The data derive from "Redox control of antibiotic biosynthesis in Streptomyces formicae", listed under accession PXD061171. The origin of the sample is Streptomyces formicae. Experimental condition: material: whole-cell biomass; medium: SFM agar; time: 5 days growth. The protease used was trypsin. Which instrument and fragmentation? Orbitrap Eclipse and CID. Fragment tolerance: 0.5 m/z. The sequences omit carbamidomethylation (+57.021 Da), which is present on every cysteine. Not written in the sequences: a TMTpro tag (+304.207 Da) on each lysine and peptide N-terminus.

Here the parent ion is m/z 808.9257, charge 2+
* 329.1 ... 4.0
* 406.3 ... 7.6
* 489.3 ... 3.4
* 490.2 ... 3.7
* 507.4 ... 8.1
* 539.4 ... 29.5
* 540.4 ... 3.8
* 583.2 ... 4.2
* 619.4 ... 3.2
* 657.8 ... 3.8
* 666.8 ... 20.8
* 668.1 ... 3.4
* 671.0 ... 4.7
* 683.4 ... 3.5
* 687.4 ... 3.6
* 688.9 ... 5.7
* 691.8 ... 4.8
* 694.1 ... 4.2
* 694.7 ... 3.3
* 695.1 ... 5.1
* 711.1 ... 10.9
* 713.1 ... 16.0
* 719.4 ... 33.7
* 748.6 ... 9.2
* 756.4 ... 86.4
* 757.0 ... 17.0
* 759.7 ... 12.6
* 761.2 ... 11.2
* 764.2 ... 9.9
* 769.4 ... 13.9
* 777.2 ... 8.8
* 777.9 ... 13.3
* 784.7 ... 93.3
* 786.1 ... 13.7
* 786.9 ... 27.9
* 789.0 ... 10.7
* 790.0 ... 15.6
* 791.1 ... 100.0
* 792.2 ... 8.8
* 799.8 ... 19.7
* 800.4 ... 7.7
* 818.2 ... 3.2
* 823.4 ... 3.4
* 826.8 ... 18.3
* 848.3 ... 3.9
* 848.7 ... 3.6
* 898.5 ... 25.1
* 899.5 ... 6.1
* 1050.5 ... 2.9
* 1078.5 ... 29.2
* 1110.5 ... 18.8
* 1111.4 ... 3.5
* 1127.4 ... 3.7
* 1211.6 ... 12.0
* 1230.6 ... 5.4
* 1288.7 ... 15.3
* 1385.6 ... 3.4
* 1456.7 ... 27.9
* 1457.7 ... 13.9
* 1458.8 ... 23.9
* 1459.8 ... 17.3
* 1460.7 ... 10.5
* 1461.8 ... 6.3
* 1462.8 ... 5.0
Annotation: y3 329.1 | y5 539.4 | y7 769.4 | y8 898.5 | y10 1110.5 | y11 1211.6 | b1 406.3 | b2 507.4 | b4 719.4 | b5 848.3 | b7 1078.5 | b9 1288.7 | b10 1385.6 | b2-H2O 489.3 | a7 1050.5 | p-H2O²⁺ 799.8 | y5 iso1 540.4 | y8 iso1 899.5 | y10 iso1 1111.4
Proposed peptide: TTPDETEPLPGR - confident, 99%
PTMs: only the fixed ones; Molecular formula: C63[13C]7H114N16[15N]2O25; Error: -0.6 ppm; Matched intensity: 26%; Bonds covered: 7 of 11; Protein: Peptidoglycan binding domain 1 (KY5_7458, A0A291QLT2); Protein positions: 2-13; Organism: Streptomyces formicae; Residues the ladder does not order: P3-D4, T6-E7, P8-L9, G11-R12